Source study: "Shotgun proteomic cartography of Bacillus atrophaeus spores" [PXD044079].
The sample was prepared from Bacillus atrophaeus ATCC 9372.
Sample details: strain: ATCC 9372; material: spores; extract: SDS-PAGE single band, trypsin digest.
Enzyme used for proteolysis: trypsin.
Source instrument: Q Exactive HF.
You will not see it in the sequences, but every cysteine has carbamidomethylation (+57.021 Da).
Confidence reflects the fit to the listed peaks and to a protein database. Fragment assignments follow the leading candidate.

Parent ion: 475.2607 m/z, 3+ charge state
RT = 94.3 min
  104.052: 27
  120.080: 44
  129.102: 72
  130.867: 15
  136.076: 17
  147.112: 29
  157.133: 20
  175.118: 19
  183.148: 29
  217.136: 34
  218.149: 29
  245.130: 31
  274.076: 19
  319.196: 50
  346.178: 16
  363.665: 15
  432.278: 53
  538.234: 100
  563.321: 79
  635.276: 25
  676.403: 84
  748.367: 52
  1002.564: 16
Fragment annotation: imm M (104.052) | y1-H2O (129.102) | imm Y (136.076) | y1 (147.112) | int IM-CO (217.136) | y2 (218.149) | int IM (245.130) | y3 (319.196) | int MLT (346.178) | y4 (432.278) | b4 (538.234) | y5 (563.321) | y6 (676.403) | b6 (748.367)
Top candidate: KYDMPIIMLTAK
Confidence: high
Alternative assignments: none found
Elemental formula: C65H110N14O17S2 | Theoretical neutral mass: 1422.7615 Da | Intensity explained: 77% | Cleavages seen: 7 of 11 | From protein: Transcriptional regulatory protein WalR (BATR1942_18295, A0ABN3ZGA9) | Measured neutral mass: 1422.760 Da